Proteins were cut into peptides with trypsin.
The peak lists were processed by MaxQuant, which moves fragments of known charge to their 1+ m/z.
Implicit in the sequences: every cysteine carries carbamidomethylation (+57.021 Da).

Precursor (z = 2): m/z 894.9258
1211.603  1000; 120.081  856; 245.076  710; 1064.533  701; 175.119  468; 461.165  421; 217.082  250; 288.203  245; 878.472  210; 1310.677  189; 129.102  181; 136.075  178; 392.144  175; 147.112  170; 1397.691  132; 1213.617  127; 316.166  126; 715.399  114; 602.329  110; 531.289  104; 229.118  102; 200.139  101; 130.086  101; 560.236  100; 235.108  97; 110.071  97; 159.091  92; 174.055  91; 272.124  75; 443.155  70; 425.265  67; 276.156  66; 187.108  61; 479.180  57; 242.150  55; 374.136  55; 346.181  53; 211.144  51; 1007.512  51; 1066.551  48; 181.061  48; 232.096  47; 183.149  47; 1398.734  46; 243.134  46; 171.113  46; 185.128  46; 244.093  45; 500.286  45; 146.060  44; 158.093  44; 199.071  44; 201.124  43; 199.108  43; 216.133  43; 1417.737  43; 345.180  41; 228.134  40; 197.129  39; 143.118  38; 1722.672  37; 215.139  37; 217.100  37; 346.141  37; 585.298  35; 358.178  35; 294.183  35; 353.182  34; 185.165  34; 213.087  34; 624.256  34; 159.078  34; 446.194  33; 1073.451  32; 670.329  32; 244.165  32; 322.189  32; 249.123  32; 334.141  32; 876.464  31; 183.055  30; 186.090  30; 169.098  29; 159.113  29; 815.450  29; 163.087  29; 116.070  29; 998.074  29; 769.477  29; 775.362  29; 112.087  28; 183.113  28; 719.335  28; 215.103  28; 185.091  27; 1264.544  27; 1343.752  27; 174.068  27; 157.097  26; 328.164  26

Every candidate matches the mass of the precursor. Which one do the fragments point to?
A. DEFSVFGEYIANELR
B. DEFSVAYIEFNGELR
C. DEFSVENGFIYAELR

DEFSVFGEYIANELR, labeled A. Matched b and y fragment ions: 14 for A, 8 for B and 8 for C.

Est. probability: 0.99
Fragment ions:
y10: 1211.603
immonium F: 120.081
b2: 245.076
y9: 1064.533
y1: 175.119
b4-H2O: 461.165
a2: 217.082
y2: 288.203
y7: 878.472
y11: 1310.677
immonium Y: 136.075
b3: 392.144
y12: 1397.691
y6: 715.399
y5: 602.329
y4: 531.289
b5-H2O: 560.236
FS internal: 235.108
SV internal: 187.108
b4: 479.180
b3-H2O: 374.136
y8: 1007.512
EL internal: 243.134
IA internal: 185.128
NE internal: 244.093
y1-NH3: 158.093
EL-CO internal: 215.139
y5-NH3: 585.298
FGE internal: 334.141
SV-H2O internal: 169.098
SV-CO internal: 159.113
immonium R-NH3: 112.087